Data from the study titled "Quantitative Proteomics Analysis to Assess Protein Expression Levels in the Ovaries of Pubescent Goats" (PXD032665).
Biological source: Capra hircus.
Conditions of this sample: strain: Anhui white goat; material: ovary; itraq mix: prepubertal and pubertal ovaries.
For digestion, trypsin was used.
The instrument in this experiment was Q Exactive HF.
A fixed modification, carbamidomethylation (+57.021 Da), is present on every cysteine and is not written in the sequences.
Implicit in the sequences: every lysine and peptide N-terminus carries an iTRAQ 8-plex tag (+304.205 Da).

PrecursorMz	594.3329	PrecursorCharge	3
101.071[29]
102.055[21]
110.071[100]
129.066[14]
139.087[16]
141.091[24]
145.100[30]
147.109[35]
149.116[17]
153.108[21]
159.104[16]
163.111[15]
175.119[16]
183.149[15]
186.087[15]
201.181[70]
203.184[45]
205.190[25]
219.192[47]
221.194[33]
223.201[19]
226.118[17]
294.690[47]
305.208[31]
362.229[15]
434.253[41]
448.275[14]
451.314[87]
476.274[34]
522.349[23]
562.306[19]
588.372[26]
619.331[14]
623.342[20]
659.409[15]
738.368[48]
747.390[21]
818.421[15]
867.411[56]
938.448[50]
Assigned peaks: {"imm(E)": 102.055, "imm(H)": 110.071, "y2^2": 294.690, "intact tag": 305.208, "b1": 362.229, "a2": 448.275, "y1": 451.314, "b2": 476.274, "y2": 588.372, "b3": 623.342, "y3": 659.409, "b4": 738.368, "b5": 867.411, "b6": 938.448}
Peptide candidates: {"GNFDEALAAHK": "confident, 99%"}
Elemental formula: C65[13C]14H125N21[15N]2O23 | Calculated mass: 1779.9729 Da | Precursor mass error: +2.2 ppm | Matched intensity: 46% | Cleavages seen: 9 of 10 | Residues the ladder does not order: L7-A8